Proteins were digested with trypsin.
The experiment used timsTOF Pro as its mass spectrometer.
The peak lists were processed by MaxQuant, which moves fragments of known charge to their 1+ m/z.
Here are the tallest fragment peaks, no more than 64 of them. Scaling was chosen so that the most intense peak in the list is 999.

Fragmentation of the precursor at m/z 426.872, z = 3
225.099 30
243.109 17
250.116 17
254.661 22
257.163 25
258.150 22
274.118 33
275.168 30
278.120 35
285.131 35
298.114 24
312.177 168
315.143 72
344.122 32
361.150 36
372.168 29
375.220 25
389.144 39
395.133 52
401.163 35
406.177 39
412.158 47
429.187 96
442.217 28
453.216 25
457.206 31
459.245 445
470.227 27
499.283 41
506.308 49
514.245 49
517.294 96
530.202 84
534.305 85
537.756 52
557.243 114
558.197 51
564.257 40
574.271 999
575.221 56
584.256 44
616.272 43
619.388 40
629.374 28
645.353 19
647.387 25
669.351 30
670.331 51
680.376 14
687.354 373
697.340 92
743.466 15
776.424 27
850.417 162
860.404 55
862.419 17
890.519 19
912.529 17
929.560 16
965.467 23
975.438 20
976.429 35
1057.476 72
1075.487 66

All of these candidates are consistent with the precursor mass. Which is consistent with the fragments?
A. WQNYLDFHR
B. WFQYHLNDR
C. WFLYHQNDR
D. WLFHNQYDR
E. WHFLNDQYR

Candidate A.

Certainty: 99%
Peaks accounted for: 574.271 -> y4, 459.245 -> y3, 687.354 -> y5, 312.177 -> y2, 850.417 -> y6, 557.243 -> y4-NH3, 429.187 -> b3, 315.143 -> b2, 1075.487 -> y8-NH3, 575.221 -> b4-NH3, 537.756 -> y8-H2O++, 670.331 -> y5-NH3, 412.158 -> b3-NH3, 285.131 -> FH internal, 442.217 -> y3-NH3, 298.114 -> b2-NH3, 243.109 -> QN internal